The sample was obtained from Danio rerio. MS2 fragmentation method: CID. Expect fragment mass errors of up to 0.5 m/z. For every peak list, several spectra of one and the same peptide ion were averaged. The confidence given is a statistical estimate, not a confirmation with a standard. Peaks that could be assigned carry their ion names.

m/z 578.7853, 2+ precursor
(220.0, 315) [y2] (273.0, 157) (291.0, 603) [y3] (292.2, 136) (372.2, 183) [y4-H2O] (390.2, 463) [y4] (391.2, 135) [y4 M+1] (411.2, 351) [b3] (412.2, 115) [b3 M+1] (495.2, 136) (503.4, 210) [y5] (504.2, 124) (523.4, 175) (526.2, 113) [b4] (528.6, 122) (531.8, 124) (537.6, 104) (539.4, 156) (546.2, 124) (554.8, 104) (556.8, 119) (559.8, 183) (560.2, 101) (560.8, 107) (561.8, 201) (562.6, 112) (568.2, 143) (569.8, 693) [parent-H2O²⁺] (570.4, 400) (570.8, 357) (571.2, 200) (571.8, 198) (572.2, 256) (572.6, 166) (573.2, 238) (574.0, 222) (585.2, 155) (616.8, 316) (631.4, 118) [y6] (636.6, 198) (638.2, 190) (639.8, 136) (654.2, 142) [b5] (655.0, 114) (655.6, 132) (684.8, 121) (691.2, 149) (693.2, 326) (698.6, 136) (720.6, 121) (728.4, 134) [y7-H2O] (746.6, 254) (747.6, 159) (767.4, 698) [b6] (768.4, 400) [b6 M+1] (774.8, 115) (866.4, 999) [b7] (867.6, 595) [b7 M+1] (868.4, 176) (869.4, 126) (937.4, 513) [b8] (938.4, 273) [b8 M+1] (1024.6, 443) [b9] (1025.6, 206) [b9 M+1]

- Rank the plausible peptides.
  Q[Gln->pyro-Glu]WIDQIVASN
Reliability: near certain

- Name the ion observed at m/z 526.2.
  The ion b4 accounts for m/z 526.2: the first 4 residues (QWID), charge 1+.

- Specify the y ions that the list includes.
  y2, y3, y4, y5 and y6.

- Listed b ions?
  b3, b4, b5, b6, b7, b8 and b9.

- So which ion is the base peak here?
  That's b7 at m/z 866.4, in other words the first 7 residues (QWIDQIV), charge 1+.